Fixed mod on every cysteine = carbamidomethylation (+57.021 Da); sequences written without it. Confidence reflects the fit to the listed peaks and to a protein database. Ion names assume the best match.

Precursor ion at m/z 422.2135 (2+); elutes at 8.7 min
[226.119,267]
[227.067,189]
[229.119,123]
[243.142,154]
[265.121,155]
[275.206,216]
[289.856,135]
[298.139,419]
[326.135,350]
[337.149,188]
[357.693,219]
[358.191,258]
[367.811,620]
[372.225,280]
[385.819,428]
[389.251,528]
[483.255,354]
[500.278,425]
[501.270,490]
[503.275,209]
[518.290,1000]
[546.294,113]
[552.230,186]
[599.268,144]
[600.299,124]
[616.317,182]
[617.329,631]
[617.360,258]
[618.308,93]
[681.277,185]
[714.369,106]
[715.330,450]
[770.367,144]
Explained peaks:
227.067 → b(2)
229.119 → int. VE
275.206 → y(2)
298.139 → a(3)
326.135 → b(3)
357.693 → y(6)-H2O^2
358.191 → y(6)-NH3^2
372.225 → y(3)-NH3
389.251 → y(3)
500.278 → y(4)-H2O
501.270 → y(4)-NH3
518.290 → y(4)
617.360 → y(5)
714.369 → y(6)-H2O
Leading candidate: [Gln->pyro-Glu]-QDVENKK
Conf.: 98%
PTMs: cyclisation to pyroglutamate on the N-terminus
Chemical formula: C35H58N10O14
Precursor error: -1.1 ppm
Intensity explained: 51%
Bonds covered: 4 of 6
Measured neutral mass: 842.412 Da
Order not fixed by the main ion series: Q1-D2

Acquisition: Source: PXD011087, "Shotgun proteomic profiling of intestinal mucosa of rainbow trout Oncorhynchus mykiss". The sample was prepared from Oncorhynchus mykiss. The digestion used trypsin. Instrument used: TripleTOF 5600.